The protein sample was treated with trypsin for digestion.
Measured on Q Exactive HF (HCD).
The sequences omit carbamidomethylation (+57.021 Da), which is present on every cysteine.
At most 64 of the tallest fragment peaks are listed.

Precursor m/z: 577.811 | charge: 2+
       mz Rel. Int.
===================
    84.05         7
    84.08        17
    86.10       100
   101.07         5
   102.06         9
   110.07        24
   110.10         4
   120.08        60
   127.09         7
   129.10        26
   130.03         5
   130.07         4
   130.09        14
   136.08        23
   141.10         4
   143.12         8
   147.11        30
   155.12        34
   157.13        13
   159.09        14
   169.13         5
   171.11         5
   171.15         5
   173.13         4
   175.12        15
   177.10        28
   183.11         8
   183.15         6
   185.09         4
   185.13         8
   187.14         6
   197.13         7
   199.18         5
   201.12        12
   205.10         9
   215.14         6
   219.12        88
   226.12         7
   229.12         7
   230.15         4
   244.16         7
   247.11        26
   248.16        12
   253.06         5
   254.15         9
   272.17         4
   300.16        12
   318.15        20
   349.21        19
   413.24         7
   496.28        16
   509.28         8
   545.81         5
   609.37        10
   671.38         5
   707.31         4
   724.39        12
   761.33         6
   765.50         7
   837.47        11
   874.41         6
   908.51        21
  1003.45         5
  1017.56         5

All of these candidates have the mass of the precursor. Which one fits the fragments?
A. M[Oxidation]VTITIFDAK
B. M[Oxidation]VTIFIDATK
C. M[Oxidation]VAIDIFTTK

The answer is C. Matching b and y ions: 3 for A, 4 for B and 10 for C.

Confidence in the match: 99%
Fragment annotation: y1+ at 147.11, y2+ at 248.16, y3+ at 349.21, y4+ at 496.28, y5+ at 609.37, y6+ at 724.39, y7+ at 837.47, y8+ at 908.51, b2+ at 247.11, b3+ at 318.15, y1-H2O+ at 129.10, y1-NH3+ at 130.09, y2-H2O+ at 230.15, b2-CH4SO+ at 183.11, b3-CH4SO+ at 254.15, a2+ at 219.12, precursor-CH4SO++ at 545.81, internal VA-CO at 143.12, internal AI-CO at 157.13, internal VA at 171.11, internal AI at 185.13, internal ID-CO at 201.12, internal ID at 229.12, internal AID at 300.16, internal AIDI at 413.24, immonium K-NH3 at 84.08, immonium L/I at 86.10, immonium F at 120.08